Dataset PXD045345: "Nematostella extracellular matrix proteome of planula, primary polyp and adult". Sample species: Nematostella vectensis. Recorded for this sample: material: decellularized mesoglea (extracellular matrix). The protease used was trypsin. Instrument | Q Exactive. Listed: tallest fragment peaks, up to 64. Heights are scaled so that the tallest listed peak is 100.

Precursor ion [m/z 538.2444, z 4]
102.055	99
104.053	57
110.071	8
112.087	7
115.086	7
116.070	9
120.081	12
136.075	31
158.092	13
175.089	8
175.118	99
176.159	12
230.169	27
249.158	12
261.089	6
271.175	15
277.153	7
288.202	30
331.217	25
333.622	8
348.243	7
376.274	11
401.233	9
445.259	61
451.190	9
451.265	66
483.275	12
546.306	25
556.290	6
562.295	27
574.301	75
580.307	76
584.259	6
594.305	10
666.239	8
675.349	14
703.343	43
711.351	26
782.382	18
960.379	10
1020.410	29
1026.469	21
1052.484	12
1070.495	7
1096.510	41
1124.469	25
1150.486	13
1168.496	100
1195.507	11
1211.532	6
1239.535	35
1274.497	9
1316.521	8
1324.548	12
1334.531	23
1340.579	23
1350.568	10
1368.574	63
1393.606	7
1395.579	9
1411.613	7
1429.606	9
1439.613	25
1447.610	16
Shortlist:
1. (+229.16)-TNEELAQDAEAMEYLR, carrying a calcium ion in place of two protons (+37.947 Da) at an undetermined site [fairly high, 90%]
Precursor neutral mass: 2148.948 Da
Assignments: Imm-E (102.06); Imm-M (104.05); Imm-R-NH3 (112.09); Imm-Y (136.08); y1-NH3 (158.09); y1 (175.12); intact tag (230.17); internal YL-CO (249.16); internal ME (261.09); y2-NH3 (271.18); internal YL (277.15); y2 (288.20); b1 (331.22); b2 (445.26); y3 (451.27); a3 (546.31); b3-H2O (556.29); y4-H2O (562.30); b3 (574.30); y4 (580.31); a4 (675.35); b4 (703.34); y5 (711.35); y6 (782.38); b8-H2O (1150.49); b8 (1168.50); a9 (1211.53); b9 (1239.54); y11-H2O (1316.52); y11 (1334.53); a10 (1340.58); b10-H2O (1350.57); b10 (1368.57); a11 (1411.61); y12-H2O (1429.61); b11 (1439.61); y12 (1447.61)